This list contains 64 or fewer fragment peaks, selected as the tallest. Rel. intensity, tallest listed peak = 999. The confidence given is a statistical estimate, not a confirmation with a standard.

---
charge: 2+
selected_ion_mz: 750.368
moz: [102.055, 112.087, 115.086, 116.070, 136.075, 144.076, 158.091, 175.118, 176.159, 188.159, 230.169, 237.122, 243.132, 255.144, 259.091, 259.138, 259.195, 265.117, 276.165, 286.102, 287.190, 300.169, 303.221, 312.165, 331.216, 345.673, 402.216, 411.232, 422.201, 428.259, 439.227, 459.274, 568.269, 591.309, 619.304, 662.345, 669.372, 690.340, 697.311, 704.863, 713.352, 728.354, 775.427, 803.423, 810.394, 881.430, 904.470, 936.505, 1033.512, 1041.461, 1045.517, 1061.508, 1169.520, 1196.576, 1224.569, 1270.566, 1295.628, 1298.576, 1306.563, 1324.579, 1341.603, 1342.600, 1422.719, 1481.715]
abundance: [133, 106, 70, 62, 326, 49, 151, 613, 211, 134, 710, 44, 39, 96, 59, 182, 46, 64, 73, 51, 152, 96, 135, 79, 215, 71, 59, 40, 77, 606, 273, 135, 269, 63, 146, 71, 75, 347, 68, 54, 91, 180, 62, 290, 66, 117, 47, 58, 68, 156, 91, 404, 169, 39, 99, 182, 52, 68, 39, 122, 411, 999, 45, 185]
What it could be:
* [TMT6plex]-TQC[Carbamidomethyl]ALEEYTR: 99%
Intensity explained: 56%; Bond coverage: 9 of 9; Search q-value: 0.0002; Species: Nematostella vectensis; Residues the ladder does not order: none
Ion assignments:
mz,ion
102.055,immonium E
112.087,immonium R-NH3
136.075,immonium Y
158.091,y1-NH3
175.118,y1
230.169,intact tag
237.122,internal YT-CO
243.132,internal LE
259.091,internal EE
259.138,y2-NH3
265.117,internal YT
276.165,y2
303.221,a1
331.216,b1
422.201,y3-NH3
439.227,y3
459.274,b2
568.269,y4
591.309,a3
619.304,b3
662.345,a4
690.340,b4
697.311,y5
775.427,a5
803.423,b5
810.394,y6
881.430,y7
1033.512,a7
1041.461,y8
1061.508,b7
1169.520,y9
1196.576,a8
1224.569,b8

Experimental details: Sample from Nematostella vectensis. Recorded for this sample: material: decellularized mesoglea (extracellular matrix). The digest was prepared with trypsin. Source instrument: Q Exactive.